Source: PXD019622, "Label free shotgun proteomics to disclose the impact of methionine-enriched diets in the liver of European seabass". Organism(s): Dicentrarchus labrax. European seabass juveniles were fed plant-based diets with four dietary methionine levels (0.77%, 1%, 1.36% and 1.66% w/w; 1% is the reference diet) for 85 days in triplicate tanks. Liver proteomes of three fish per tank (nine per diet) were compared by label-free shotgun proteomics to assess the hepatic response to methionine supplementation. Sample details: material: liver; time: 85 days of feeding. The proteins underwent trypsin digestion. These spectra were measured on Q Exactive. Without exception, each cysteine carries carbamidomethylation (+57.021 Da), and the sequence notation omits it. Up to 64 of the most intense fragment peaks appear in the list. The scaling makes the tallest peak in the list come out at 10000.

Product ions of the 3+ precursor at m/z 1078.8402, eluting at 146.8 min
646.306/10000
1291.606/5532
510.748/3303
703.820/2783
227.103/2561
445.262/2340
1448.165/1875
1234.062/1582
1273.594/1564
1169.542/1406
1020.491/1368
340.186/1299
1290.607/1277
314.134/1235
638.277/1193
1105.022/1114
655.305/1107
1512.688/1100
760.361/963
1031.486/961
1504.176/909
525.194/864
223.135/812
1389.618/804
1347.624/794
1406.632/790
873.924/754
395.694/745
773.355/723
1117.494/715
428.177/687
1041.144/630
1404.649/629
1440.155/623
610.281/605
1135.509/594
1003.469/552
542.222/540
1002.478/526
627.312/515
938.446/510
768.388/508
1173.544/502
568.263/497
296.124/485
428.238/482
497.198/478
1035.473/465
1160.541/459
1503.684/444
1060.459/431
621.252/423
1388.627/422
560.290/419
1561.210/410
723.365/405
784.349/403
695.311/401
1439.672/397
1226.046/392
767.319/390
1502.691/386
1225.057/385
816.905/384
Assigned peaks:
* 223.14 = y3++
* 227.10 = internal PE
* 296.12 = internal PES-H2O
* 314.13 = internal PES
* 340.19 = b3
* 395.69 = y6++
* 428.18 = internal PESN
* 428.24 = y3-NH3
* 445.26 = y3
* 510.75 = y8++
* 542.22 = internal PESNN
* 560.29 = y4
* 568.26 = y9++
* 627.31 = a6
* 638.28 = b6-NH3
* 646.31 = y11++
* 655.31 = b6
* 695.31 = y12-NH3++
* 703.82 = y12++
* 760.36 = y13++
* 768.39 = b7
* 773.36 = y6-NH3
* 816.91 = y14++
* 873.92 = y15++
* 938.45 = y16++
* 1002.48 = y8-H2O
* 1003.47 = y8-NH3
* 1020.49 = y8
* 1031.49 = y17++
* 1041.14 = y26+++
* 1105.02 = y18++
* 1135.51 = y9
* 1160.54 = y19-H2O++
* 1169.54 = y19++
* 1173.54 = b10
* 1225.06 = y20-H2O++
* 1234.06 = y20++
* 1273.59 = y11-H2O
* 1290.61 = y21++
* 1291.61 = y11
* 1347.62 = y22++
* 1388.63 = y12-H2O
* 1389.62 = y12-NH3
* 1404.65 = y23++
* 1406.63 = y12
* 1448.17 = y24++
* 1502.69 = y13-NH3
* 1503.68 = y25-H2O++
* 1504.18 = y25-NH3++
* 1512.69 = y25++
* 1561.21 = y26++
Possible identities:
  LPESNNLEEFWENLLN[Deamidated]GVDMVTEDNRR | 99%
Mods: deamidation on N16; Elemental formula: C138H212N38O50S; Calculated mass: 3233.4935 Da; Precursor error: +1.6 ppm; Matched intensity: 90%; Bonds covered: 21 of 26; Neutral mass: 3233.499 Da; Stretches of unproven order: G17-V18, M20-V21, T22-E23, N25-R27